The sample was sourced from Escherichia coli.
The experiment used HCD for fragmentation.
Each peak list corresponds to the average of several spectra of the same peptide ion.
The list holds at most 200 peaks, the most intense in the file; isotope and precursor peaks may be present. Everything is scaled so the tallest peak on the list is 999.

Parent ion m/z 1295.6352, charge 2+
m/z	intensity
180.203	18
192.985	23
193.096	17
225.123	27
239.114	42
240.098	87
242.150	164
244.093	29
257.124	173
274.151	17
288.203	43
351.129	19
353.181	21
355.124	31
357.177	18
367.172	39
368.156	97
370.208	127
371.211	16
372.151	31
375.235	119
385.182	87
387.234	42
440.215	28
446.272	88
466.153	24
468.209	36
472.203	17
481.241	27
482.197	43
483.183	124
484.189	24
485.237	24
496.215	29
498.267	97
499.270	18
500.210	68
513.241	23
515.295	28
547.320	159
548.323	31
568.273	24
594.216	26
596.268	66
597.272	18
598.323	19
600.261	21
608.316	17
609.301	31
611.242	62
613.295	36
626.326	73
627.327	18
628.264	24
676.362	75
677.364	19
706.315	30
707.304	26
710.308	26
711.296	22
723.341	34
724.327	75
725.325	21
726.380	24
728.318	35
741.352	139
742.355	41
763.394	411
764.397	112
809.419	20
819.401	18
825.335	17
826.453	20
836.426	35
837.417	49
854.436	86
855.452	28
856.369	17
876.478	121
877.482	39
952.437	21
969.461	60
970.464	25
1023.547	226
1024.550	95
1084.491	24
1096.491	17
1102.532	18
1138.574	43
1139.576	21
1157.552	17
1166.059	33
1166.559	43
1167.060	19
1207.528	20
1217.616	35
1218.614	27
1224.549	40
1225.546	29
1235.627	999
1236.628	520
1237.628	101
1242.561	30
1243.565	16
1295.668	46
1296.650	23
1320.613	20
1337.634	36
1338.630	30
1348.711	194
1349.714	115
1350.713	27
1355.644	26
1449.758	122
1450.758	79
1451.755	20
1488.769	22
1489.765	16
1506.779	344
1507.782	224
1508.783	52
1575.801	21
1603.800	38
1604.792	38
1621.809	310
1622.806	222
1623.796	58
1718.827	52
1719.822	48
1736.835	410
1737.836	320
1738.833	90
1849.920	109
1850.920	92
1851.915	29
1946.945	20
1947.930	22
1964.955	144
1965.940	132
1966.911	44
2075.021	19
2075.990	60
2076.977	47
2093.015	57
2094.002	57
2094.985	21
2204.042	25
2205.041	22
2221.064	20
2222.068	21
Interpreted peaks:
225.123 → b2-NH3
242.150 → b2
244.093 → internal-QD
257.124 → internal-QQ
288.203 → y2
353.181 → b3-NH3
357.177 → internal-QDI
370.208 → b3
371.211 → b3 iso1
372.151 → internal-QQD
375.235 → y3
385.182 → internal-QQQ
446.272 → y4
472.203 → internal-QDID
481.241 → b4-NH3
485.237 → internal-QQDI
498.267 → b4
499.270 → b4 iso1
500.210 → internal-QQQD
513.241 → internal-QQQQ
547.320 → y5
548.323 → y5 iso1
598.323 → a5
608.316 → b5-H2O
609.301 → b5-NH3
626.326 → b5
627.327 → b5 iso1
676.362 → y6
677.364 → y6 iso1
723.341 → b6-H2O
724.327 → b6-NH3
725.325 → b6-NH3 iso1
741.352 → b6
742.355 → b6 iso1
763.394 → y7
764.397 → y7 iso1
826.453 → a7
836.426 → b7-H2O
837.417 → b7-NH3
854.436 → b7
855.452 → b7 iso1
876.478 → y8
877.482 → y8 iso1
952.437 → b8-NH3
969.461 → b8
970.464 → b8 iso1
1023.547 → y9
1024.550 → y9 iso1
1084.491 → b9
1138.574 → y10
1139.576 → y10 iso1
1166.059 → y21-H2O++
1166.559 → y21-H2O++ iso1
1167.060 → y21-H2O++ iso2
1217.616 → y11-H2O
1218.614 → y11-H2O iso1
1224.549 → b11-H2O
1225.546 → b11-H2O iso1
1235.627 → y11
1236.628 → y11 iso1
1237.628 → y11 iso2
1242.561 → b11
1243.565 → b11 iso1
1337.634 → b12-H2O
1338.630 → b12-H2O iso1
1348.711 → y12
1349.714 → y12 iso1
1350.713 → y12 iso2
1355.644 → b12
1449.758 → y13
1450.758 → y13 iso1
1451.755 → y13 iso2
1488.769 → y14-H2O
1489.765 → y14-H2O iso1
1506.779 → y14
1507.782 → y14 iso1
1508.783 → y14 iso2
1603.800 → y15-H2O
1604.792 → y15-H2O iso1
1621.809 → y15
1622.806 → y15 iso1
1623.796 → y15 iso2
1718.827 → y16-H2O
1719.822 → y16-H2O iso1
1736.835 → y16
1737.836 → y16 iso1
1738.833 → y16 iso2
1849.920 → y17
1850.920 → y17 iso1
1851.915 → y17 iso2
1946.945 → y18-H2O
1947.930 → y18-H2O iso1
1964.955 → y18
1965.940 → y18 iso1
1966.911 → y18 iso2
2075.990 → y19-NH3
2076.977 → y19-NH3 iso1
2093.015 → y19
2094.002 → y19 iso1
2094.985 → y19 iso2
2204.042 → y20-NH3
2205.041 → y20-NH3 iso1
2221.064 → y20
2222.068 → y20 iso1
Putative peptide: IQQQQDIDN(+0.98)GTLPDFISETASIR
Confidence: secure
Mods: deamidation on N9 | Chemical formula: C110H176N30O42 | Monoisotopic mass: 2589.2558 Da | Cleavages seen: 20 of 22 | Residues the ladder does not order: I1-Q2, I22-R23